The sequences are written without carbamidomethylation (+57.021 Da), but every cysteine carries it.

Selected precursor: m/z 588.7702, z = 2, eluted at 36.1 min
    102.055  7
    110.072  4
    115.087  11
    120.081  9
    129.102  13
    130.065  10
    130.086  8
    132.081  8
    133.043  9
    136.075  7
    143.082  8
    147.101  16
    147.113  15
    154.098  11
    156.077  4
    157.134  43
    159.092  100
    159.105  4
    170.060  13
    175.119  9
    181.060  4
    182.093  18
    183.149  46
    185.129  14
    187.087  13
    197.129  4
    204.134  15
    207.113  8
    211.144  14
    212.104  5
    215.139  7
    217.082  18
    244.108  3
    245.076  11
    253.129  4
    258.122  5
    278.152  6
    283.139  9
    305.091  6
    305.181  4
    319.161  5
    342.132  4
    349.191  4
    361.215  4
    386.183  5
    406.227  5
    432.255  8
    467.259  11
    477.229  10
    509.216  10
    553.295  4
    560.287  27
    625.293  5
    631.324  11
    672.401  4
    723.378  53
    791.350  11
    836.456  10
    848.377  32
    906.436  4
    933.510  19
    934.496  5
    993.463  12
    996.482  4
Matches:
1. AAWGCAPNAMK [secure, 99%]
Monoisotopic mass: 1175.5216 Da | From protein: Flagellar associated protein (CHLRE_14g614850v5, A0A2K3CXH6) | Taxon: Chlamydomonas reinhardtii | Precursor neutral mass: 1175.526 Da | Termini: one end was not made by the enzyme
Peak labels:
    102.055  7 <?>
    110.072  4 <?>
    115.087  11 <a2>
    120.081  9 <?>
    129.102  13 <y1-H2O>
    130.065  10 <?>
    130.086  8 <y1-NH3>
    132.081  8 <?>
    133.043  9 <Imm-C(cam)>
    136.075  7 <?>
    143.082  8 <b2>
    147.101  16 <?>
    147.113  15 <y1>
    154.098  11 <?>
    156.077  4 <?>
    157.134  43 <?>
    159.092  100 <Imm-W>
    159.105  4 <?>
    170.060  13 <?>
    175.119  9 <?>
    181.060  4 <?>
    182.093  18 <?>
    183.149  46 <?>
    185.129  14 <?>
    187.087  13 <?>
    197.129  4 <?>
    204.134  15 <?>
    207.113  8 <?>
    211.144  14 <?>
    212.104  5 <?>
    215.139  7 <?>
    217.082  18 <?>
    244.108  3 <?>
    245.076  11 <?>
    253.129  4 <?>
    258.122  5 <?>
    278.152  6 <y2>
    283.139  9 <int(APN)>
    305.091  6 <?>
    305.181  4 <?>
    319.161  5 <?>
    342.132  4 <?>
    349.191  4 <y3>
    361.215  4 <?>
    386.183  5 <b4>
    406.227  5 <?>
    432.255  8 <?>
    467.259  11 <?>
    477.229  10 <?>
    509.216  10 <y9-NH3++>
    553.295  4 <?>
    560.287  27 <y5>
    625.293  5 <?>
    631.324  11 <y6>
    672.401  4 <?>
    723.378  53 <?>
    791.350  11 <y7>
    836.456  10 <?>
    848.377  32 <y8>
    906.436  4 <?>
    933.510  19 <?>
    934.496  5 <?>
    993.463  12 <?>
    996.482  4 <?>

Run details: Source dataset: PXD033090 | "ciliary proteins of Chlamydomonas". The sample was prepared from Chlamydomonas reinhardtii. Recorded for this sample: strain: 21gr (CC-1690, mt+); genotype: wild type; material: cilia. Digestion was done with trypsin. Spectra were recorded on Q Exactive HF using HCD fragmentation.